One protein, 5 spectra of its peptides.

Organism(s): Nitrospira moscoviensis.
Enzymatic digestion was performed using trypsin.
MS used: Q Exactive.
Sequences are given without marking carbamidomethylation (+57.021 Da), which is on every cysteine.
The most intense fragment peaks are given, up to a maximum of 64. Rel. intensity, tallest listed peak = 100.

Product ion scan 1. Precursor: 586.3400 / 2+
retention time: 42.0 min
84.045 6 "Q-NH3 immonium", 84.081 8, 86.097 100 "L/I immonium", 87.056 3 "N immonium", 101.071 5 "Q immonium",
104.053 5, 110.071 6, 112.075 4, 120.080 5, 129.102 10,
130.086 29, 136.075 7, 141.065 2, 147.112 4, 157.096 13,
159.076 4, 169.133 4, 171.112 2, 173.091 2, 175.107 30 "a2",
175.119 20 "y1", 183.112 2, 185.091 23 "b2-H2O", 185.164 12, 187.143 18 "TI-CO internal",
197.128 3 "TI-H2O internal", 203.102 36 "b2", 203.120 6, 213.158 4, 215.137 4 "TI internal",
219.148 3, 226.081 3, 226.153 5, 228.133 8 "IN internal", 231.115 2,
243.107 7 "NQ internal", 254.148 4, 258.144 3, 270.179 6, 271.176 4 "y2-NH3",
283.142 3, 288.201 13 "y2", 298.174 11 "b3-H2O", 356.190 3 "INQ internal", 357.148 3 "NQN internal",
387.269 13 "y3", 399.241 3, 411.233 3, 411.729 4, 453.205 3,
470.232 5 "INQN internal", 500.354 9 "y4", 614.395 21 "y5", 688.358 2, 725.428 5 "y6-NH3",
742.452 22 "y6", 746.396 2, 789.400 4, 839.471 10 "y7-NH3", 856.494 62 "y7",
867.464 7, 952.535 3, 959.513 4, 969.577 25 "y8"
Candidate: TTINQNLVIR [0.99]
Likely interfering peptide: VIGLTAGGNIEK, 2+, precursor 586.34. Ions: 147.11 [y1] | 213.16 [b2] | 270.18 [b3] | 688.36 [y7] | 789.40 [y8] | 959.51 [y10]

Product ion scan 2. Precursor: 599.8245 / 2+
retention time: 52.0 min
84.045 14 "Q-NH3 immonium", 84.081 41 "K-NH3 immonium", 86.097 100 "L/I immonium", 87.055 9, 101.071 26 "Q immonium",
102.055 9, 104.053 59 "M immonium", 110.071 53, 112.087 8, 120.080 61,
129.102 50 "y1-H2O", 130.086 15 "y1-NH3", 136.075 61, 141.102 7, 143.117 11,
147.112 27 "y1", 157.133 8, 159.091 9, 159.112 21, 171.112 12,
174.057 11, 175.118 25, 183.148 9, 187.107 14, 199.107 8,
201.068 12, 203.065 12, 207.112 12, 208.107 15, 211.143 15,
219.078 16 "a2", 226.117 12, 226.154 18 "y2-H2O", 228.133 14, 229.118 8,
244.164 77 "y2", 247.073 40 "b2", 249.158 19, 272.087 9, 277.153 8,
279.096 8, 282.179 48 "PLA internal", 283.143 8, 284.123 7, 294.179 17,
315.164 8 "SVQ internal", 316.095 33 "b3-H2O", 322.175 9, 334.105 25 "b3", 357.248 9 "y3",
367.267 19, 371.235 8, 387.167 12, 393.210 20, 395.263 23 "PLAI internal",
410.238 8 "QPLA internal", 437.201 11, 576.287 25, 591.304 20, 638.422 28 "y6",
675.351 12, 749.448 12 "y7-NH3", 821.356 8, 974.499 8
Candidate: MDSVQPLAIPK [0.99]

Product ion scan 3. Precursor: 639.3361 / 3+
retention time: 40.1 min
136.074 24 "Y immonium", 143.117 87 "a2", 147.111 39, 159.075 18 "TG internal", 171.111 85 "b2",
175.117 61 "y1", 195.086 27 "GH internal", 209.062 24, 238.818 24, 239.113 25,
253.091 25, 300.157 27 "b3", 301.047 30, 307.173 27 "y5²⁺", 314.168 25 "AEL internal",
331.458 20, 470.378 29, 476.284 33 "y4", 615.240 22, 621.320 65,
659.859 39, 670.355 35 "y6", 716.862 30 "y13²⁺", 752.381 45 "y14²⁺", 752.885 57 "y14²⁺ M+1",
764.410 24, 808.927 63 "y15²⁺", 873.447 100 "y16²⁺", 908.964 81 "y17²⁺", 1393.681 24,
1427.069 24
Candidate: VAELADRYATGVGHVTTR [0.99]

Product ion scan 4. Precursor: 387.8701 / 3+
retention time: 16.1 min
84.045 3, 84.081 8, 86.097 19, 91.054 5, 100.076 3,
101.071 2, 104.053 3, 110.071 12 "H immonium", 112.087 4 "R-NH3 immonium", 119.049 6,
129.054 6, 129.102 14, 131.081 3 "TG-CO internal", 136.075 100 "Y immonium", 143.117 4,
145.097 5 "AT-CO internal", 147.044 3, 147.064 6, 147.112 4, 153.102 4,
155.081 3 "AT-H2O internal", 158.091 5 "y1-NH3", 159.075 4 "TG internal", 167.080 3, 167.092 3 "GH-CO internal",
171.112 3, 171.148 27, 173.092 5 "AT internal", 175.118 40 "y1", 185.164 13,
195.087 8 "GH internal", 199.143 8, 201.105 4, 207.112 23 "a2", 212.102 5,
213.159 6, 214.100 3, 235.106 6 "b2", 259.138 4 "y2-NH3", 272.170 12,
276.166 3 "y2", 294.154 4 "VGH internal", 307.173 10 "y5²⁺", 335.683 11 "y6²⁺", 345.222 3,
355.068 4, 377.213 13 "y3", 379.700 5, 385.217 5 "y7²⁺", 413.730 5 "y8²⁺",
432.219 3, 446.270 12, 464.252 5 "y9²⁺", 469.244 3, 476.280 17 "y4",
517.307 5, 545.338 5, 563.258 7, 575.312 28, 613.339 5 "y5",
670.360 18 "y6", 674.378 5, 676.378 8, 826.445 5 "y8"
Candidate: YATGVGHVTTR [0.99]

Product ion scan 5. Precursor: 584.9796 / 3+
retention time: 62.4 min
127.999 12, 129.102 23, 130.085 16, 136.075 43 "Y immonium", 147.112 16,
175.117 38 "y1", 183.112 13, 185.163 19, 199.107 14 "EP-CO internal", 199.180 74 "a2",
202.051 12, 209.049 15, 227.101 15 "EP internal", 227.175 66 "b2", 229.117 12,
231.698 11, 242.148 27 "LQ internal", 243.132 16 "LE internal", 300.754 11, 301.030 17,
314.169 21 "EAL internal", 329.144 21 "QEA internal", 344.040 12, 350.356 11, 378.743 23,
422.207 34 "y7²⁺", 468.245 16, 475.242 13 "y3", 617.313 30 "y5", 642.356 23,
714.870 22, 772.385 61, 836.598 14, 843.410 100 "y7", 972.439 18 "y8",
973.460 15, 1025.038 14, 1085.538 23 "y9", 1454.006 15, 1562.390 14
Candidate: ILLQEALEPEAAHYR [0.99]

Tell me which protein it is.
Putative Sulfite reductase, contains SirA-like domain (NITMOv2_0334, A0A0K2G838).

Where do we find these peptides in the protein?
MDSVQPLAIPK (1-11), VAELADRYATGVGHVTTR (82-99), YATGVGHVTTR (89-99), TTINQNLVIR (384-393), ILLQEALEPEAAHYR (810-824).

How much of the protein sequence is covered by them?
6% of the sequence (54 out of 832 residues).